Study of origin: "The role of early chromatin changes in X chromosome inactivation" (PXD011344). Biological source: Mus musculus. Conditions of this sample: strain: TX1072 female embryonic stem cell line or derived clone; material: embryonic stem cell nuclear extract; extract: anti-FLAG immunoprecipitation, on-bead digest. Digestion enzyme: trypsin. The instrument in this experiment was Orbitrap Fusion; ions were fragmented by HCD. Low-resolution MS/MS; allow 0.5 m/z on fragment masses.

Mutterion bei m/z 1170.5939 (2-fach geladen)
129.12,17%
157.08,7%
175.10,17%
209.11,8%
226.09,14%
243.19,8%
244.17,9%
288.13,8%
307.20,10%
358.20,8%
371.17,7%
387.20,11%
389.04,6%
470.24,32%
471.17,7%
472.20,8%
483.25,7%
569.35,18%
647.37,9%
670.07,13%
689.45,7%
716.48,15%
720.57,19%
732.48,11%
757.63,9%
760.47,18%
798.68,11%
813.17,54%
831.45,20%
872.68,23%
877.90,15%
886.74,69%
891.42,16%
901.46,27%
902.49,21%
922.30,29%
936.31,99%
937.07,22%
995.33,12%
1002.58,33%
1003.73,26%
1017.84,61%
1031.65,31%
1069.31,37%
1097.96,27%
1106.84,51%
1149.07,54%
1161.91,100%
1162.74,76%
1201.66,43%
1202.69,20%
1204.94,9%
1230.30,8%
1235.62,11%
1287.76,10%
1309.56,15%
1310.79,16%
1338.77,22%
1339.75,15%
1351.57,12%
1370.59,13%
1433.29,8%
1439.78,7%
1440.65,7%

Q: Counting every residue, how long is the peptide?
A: 21 residues.

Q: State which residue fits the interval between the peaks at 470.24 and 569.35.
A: The gap comes to 99.11. The residue that fits is valine (V), residue mass 99.07.

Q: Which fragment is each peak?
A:
m/z 307.20: y3 +CGK
m/z 470.24: y4 +Y
m/z 569.35: y5 +V
m/z 716.48: y6 +F
m/z 901.46: y8 +GQ
m/z 1002.58: y9 +T
m/z 1309.56: y12 +GIH
m/z 387.20: b3 +RTE
m/z 647.37: b5 +LF
m/z 760.47: b6 +I
m/z 831.45: b7 +A
m/z 902.49: b8 +A
m/z 1031.65: b9 +E
m/z 1201.66: b11 +GI
m/z 1338.77: b12 +H
m/z 670.07: b12^2+
m/z 1439.78: b13 +T
m/z 720.57: b13^2+
m/z 813.17: b15^2+ +GQ
m/z 886.74: b16^2+ +F
m/z 936.31: b17^2+ +V
m/z 1017.84: b18^2+ +Y
m/z 1069.31: b19^2+ +C
m/z 1235.62: y11-NH3
m/z 483.25: b4-NH3
m/z 472.20: a4
m/z 732.48: a6
m/z 1310.79: a12
m/z 129.12: a1 or y1-H2O
m/z 1161.91: precursor-H2O^2+
m/z 471.17: y4 M+1
m/z 1003.73: y9 M+1
m/z 1202.69: b11 M+1
m/z 1339.75: b12 M+1
m/z 1440.65: b13 M+1

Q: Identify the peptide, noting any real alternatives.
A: RTELFIAAEGIHTGQFVYCGK
Estimated probability: 99%

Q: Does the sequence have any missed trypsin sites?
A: 1, on the C-terminal side of R1.

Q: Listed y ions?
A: y3, y4, y5, y6, y8, y9 and y12.

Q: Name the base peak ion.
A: mz=1161.91; ion=precursor-H2O^2+; description=the whole peptide after loss of water